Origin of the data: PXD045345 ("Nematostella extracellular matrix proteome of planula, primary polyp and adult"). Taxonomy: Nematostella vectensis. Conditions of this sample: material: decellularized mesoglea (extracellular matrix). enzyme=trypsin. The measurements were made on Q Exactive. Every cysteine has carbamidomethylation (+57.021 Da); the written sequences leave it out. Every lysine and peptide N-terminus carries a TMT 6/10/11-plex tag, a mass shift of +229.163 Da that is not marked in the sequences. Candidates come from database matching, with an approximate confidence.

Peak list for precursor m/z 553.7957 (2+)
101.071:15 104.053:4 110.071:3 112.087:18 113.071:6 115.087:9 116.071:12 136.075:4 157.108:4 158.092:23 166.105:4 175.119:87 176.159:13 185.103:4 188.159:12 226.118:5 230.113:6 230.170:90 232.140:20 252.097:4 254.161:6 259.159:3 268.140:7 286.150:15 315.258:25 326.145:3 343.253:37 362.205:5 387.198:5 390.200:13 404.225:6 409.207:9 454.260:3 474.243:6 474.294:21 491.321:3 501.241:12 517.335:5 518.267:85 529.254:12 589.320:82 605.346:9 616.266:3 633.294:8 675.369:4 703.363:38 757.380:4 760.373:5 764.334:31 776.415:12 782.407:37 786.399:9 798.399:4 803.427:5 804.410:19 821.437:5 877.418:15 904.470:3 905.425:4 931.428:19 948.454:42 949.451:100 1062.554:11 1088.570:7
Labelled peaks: 101.07 Q immonium, 104.05 M immonium, 112.09 R-NH3 immonium, 157.11 y1-H2O, 158.09 y1-NH3, 175.12 y1, 230.11 int(TQ), 230.17 intact tag, 286.15 y2-NH3, 315.26 a1, 343.25 b1, 387.20 y3-NH3, 404.23 y3, 474.29 b2, 501.24 y4-NH3, 518.27 y4, 589.32 b3, 616.27 y5-NH3, 633.29 y5, 675.37 a4, 703.36 b4, 764.33 y6, 776.42 a5, 786.40 b5-H2O, 804.41 b5
Match: IMDNTQR
Confidence: 99%
Error: +1.4 ppm
Source protein: Rho termination factor-like N-terminal domain-containing protein (NEMVEDRAFT_v1g232141, A7RR56)
Species: Nematostella vectensis
Observed mass: 1105.577 Da
Stretches of unproven order: none